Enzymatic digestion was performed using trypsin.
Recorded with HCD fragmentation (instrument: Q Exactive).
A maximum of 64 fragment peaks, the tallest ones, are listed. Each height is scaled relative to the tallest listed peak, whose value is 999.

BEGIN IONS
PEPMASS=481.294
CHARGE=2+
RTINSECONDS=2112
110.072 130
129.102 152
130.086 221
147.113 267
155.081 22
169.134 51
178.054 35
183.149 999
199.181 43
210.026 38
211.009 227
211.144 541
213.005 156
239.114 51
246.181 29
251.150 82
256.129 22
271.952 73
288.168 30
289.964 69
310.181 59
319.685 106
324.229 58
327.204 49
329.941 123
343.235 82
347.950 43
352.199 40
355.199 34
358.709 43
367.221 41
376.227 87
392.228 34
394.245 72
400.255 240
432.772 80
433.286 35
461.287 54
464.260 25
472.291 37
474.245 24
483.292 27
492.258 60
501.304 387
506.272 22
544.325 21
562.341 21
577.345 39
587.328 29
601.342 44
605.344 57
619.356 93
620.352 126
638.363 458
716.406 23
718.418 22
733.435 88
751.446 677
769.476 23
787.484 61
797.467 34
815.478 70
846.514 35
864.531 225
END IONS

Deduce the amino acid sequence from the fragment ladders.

For the precursor at m/z 481.294 in charge state 2+, the neutral mass is 960.573 Da.

y series | from C-terminus | start H2O + H+ (19.018):
y1 147.113: +128.095 = K
y2 246.181: +99.068 = V
y3 343.235: +97.054 = P
y4 400.255: +57.020 = G
y5 501.304: +101.049 = T
y6 638.363: +137.059 = H
y7 751.446: +113.083 = L/I
y8 864.531: +113.085 = L/I
Step from the final y ion to the whole peptide (MH+): 97.05 = P

b ions, from the N-terminus, starting at a proton (1.007):
b2 211.144: +210.137 = maybe L/I + P; order not shown
b3 324.229: +113.085 = L/I
b4 461.287: +137.058 = H
b5 562.341: +101.054 = T
b6 619.356: +57.015 = G
b7 716.406: +97.050 = P
b8 815.478: +99.072 = V
Subtracting water and the last b ion from MH+: 128.09 = K

So the match is PIIHTGPVK, and its mass works out to 960.576 Da. The ladders do not distinguish L from I.

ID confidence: 99%
Identified fragments: 183.15 = a2+, 751.45 = y7+, 211.14 = b2+, 638.36 = y6+, 501.30 = y5+, 147.11 = y1+, 400.26 = y4+, 864.53 = y8+, 130.09 = y1-NH3+, 129.10 = y1-H2O+, 110.07 = H immonium, 620.35 = y6-H2O+, 319.69 = y6++, 619.36 = b6+, 733.44 = y7-H2O+, 376.23 = y7++, 343.24 = y3+, 251.15 = IH internal, 432.77 = y8++, 815.48 = b8+, 787.48 = a8+, 310.18 = b6++, 324.23 = b3+, 461.29 = b4+, 239.11 = HT internal, 601.34 = b6-H2O+, 358.71 = b7++, 367.22 = y7-H2O++, 352.20 = IHT internal, 472.29 = parent-H2O++, 846.51 = y8-H2O+, 355.20 = TGPV internal, 797.47 = b8-H2O+, 246.18 = y2+, 483.29 = y5-H2O+, 716.41 = b7+, 256.13 = TGP internal, 155.08 = GP internal, 562.34 = b5+, 544.33 = b5-H2O+